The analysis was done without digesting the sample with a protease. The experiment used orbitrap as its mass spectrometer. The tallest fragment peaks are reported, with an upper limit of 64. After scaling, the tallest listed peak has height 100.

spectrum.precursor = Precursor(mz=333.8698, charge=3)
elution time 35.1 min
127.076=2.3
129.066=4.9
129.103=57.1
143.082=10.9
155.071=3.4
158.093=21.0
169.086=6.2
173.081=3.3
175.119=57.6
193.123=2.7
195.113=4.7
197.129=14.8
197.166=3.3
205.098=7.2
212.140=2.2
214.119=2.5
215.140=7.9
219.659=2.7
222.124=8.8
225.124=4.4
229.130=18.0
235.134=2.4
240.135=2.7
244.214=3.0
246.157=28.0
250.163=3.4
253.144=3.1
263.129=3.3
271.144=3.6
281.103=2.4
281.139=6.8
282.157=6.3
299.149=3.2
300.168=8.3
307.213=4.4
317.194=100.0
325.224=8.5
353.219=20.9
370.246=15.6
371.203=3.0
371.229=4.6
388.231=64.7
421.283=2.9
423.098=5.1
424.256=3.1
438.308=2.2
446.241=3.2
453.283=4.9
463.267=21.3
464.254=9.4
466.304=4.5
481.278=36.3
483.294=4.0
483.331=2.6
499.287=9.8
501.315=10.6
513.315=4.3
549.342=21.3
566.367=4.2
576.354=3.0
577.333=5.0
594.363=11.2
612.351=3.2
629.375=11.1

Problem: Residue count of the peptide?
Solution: Length: 9 residues.

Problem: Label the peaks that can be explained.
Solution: {"y3": 317.194, "y4": 388.231, "y1": 175.119, "b4-H2O": 481.278, "y2": 246.157, "y1-NH3": 158.093, "b3-H2O": 353.219, "y2-NH3": 229.130, "internal-LKQ": 370.246, "b5-H2O": 594.363, "y6": 629.375, "internal-AA": 143.082, "y5": 501.315, "b4": 499.287, "y3-NH3": 300.168, "a2": 215.140, "b3": 371.229, "b2-H2O": 225.124, "y6-NH3": 612.351, "y4-NH3": 371.203, "internal-LKQL": 483.331, "internal-AAA": 214.119}

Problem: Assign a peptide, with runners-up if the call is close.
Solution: ELKQLAAAR
Conf.: 99%

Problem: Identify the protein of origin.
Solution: Spectrin alpha chain, non-erythrocytic 1 (SPTAN1, Q13813), residues 1854 to 1862.

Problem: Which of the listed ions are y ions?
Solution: y1, y2, y3, y4, y5 and y6.

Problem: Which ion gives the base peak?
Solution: At m/z 317.194 the ion is y3, which denotes the last 3 residues (AAR), charge 1+.

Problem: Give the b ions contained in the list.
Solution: b3 and b4.